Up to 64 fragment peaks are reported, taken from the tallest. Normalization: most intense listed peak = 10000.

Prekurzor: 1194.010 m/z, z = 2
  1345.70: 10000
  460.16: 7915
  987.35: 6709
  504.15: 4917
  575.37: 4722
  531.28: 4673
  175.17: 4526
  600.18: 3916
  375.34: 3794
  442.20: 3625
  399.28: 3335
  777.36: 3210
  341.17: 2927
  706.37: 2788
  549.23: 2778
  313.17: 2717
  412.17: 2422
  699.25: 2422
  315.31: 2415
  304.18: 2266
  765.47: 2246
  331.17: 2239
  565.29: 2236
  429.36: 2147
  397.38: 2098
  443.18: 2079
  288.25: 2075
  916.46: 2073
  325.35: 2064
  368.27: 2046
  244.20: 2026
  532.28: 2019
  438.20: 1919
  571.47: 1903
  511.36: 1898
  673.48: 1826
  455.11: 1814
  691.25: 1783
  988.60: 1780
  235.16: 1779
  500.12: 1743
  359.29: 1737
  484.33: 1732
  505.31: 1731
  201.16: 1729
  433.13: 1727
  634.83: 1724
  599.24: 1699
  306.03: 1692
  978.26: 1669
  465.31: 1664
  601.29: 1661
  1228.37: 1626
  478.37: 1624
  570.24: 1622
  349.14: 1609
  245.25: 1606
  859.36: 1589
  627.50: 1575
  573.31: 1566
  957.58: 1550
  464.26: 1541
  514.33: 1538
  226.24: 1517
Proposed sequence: ENSM(+15.99)AC(+57.02)VSFPTC(+57.02)PLAMAEAER (confident)
PTMs: oxidation on M4, carbamidomethylation on C6 and carbamidomethylation on C12; Bonds covered: 12 of 20; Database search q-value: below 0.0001
Fragment assignments: y_1+ = 175.17 | y_2+ = 304.18 | y_3+ = 375.34 | y_4+ = 504.15 | y_5+ = 575.37 | y_6+ = 706.37 | y_7+ = 777.36 | y_9+ = 987.35 | y_12+ = 1345.70 | y_12++ = 673.48 | b_2+ = 244.20 | b_3+ = 331.17 | b_5+ = 549.23 | b_3-H2O+ = 313.17 | b_4-H2O+ = 460.16 | b_5-H2O+ = 531.28 | b_6-H2O+ = 691.25 | y_4+ 13C = 505.31

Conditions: Sample source (organism): Salmonella phage SPN3US. The sample: material: cells; medium: M9CA medium with glucose. Peptides were produced with trypsin as the protease. Analysis was carried out on Orbitrap Fusion Lumos. Low-resolution MS/MS; allow 0.5 m/z on fragment masses.